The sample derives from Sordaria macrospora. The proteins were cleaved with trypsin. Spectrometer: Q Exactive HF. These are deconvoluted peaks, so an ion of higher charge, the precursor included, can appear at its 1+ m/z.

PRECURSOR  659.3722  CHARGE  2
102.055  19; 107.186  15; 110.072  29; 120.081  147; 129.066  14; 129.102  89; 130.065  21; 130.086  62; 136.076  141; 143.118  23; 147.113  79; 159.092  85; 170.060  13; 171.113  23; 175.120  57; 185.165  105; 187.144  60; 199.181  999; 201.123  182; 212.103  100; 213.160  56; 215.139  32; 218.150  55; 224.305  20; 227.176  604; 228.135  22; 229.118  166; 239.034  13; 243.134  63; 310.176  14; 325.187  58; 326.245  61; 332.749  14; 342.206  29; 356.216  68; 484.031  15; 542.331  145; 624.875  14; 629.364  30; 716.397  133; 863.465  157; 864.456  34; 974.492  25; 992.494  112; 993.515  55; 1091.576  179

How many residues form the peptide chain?
Length: 12 residues.

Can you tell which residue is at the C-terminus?
Lysine [K].

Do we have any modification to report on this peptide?
No.

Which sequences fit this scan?
IIVEFSSPNIAK
Estimated confidence: 99%
Could also be: none

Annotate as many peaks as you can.
147.113 -> y1, 218.150 -> y2, 542.331 -> y5, 629.364 -> y6, 716.397 -> y7, 863.465 -> y8, 1091.576 -> y10, 227.176 -> b2, 326.245 -> b3, 129.102 -> y1-H2O, 130.086 -> y1-NH3, 201.123 -> y2-NH3, 974.492 -> y9-H2O, 199.181 -> a2, 185.165 -> internal-IV-CO, 212.103 -> internal-PN, 213.160 -> internal-IV, 228.135 -> internal-NI, 229.118 -> internal-VE, 325.187 -> internal-PNI, 342.206 -> internal-IVE, 102.055 -> imm(E), 120.081 -> imm(F)

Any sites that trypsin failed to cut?
Count: 0.